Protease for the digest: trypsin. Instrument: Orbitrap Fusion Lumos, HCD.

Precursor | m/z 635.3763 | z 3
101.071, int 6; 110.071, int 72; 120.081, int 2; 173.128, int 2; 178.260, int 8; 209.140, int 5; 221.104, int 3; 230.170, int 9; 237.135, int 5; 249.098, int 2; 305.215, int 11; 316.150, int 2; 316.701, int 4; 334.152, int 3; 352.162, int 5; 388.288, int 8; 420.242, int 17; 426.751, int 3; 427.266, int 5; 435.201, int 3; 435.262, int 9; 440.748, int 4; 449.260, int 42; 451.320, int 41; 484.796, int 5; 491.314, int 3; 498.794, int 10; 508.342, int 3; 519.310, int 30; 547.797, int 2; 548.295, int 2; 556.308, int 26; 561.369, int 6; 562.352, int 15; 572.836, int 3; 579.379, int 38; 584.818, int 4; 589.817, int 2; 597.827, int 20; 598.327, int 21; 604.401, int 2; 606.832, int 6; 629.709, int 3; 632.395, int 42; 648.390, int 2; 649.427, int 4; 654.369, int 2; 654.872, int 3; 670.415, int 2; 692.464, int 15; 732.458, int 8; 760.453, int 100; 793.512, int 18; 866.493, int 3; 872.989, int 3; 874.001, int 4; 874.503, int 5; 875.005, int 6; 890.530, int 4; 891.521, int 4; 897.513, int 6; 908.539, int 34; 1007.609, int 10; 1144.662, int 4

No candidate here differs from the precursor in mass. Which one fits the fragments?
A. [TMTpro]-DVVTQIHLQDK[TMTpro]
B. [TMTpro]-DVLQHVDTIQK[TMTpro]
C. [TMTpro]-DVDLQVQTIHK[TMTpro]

Answer: B
Matching b and y ions: 3 for A, 17 for B and 3 for C.

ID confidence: 99%
Peak labels: imm. Q at 101.07 | imm. H at 110.07 | internal-HV-CO at 209.14 | internal-HV at 237.14 | whole tag at 305.22 | internal-VDT at 316.15 | internal-HVD at 352.16 | b(1) at 420.24 | b(5)-NH3^2 at 440.75 | b(5)^2 at 449.26 | y(1) at 451.32 | a(2) at 491.31 | b(6)^2 at 498.79 | b(2) at 519.31 | b(7)-NH3^2 at 547.80 | b(7)-NH3^2 13C at 548.30 | b(7)^2 at 556.31 | y(2)-H2O at 561.37 | y(2)-NH3 at 562.35 | y(7)^2 at 572.84 | y(2) at 579.38 | b(8)-H2O^2 at 597.83 | b(8)-H2O^2 13C at 598.33 | a(3) at 604.40 | b(8)^2 at 606.83 | b(3) at 632.40 | b(9)-H2O^2 at 654.37 | b(9)-H2O^2 13C at 654.87 | y(3) at 692.46 | a(4) at 732.46 | b(4) at 760.45 | y(4) at 793.51 | y(5)-H2O at 890.53 | b(5) at 897.51 | y(5) at 908.54 | y(6) at 1007.61 | y(7) at 1144.66